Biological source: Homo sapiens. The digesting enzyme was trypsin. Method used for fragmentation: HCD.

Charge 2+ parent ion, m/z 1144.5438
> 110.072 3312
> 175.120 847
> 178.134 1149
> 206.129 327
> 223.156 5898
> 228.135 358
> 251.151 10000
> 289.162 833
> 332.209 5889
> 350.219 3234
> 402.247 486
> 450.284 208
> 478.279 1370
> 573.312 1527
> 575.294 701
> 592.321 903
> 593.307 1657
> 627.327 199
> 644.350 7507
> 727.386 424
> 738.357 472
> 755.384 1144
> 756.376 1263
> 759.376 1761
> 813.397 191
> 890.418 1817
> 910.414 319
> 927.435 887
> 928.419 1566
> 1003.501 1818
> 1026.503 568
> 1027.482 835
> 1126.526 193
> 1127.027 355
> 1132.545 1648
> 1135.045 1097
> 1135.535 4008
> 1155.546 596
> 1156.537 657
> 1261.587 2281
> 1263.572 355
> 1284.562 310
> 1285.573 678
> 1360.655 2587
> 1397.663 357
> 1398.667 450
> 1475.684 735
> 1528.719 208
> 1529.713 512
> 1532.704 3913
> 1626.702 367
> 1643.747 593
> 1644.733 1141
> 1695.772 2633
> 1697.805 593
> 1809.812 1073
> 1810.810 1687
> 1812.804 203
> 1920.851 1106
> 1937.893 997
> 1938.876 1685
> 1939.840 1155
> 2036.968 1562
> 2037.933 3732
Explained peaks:
| m/z | ion |
|---|---|
| 110.072 | H immonium |
| 175.120 | y1+ |
| 223.156 | a2+ |
| 228.135 | VQ internal |
| 251.151 | b2+ |
| 289.162 | y2+ |
| 332.209 | b3-H2O+ |
| 350.219 | b3+ |
| 402.247 | y3+ |
| 450.284 | a4+ |
| 478.279 | b4+ |
| 573.312 | y5+ |
| 575.294 | b5-H2O+ |
| 593.307 | b5+ |
| 627.327 | y6-NH3+ |
| 644.350 | y6+ |
| 756.376 | b6+ |
| 759.376 | y7+ |
| 813.397 | b7+ |
| 890.418 | y8+ |
| 910.414 | b8-H2O+ |
| 928.419 | b8+ |
| 1003.501 | y9+ |
| 1027.482 | b9+ |
| 1132.545 | y10+ |
| 1135.535 | p-H2O++ |
| 1156.537 | b10+ |
| 1261.587 | y11+ |
| 1285.573 | b11+ |
| 1360.655 | y12+ |
| 1398.667 | b12+ |
| 1475.684 | y13+ |
| 1532.704 | y14+ |
| 1626.702 | b14-H2O+ |
| 1644.733 | b14+ |
| 1695.772 | y15+ |
| 1810.810 | y16+ |
| 1920.851 | y17-H2O+ |
| 2037.933 | y18+ |
Peptide call: HLVQN(+0.98)YGDVEELMDAGNINR
Posterior probability: 95%
Runners-up: HLVQ(+0.98)NYGDVEELMDAGNINR, probability 5%
The site of the modification is ambiguous.
Chemical formula: C96H150N28O35S
Matched intensity: 82%
Species: Homo sapiens
Precursor neutral mass: 2287.073 Da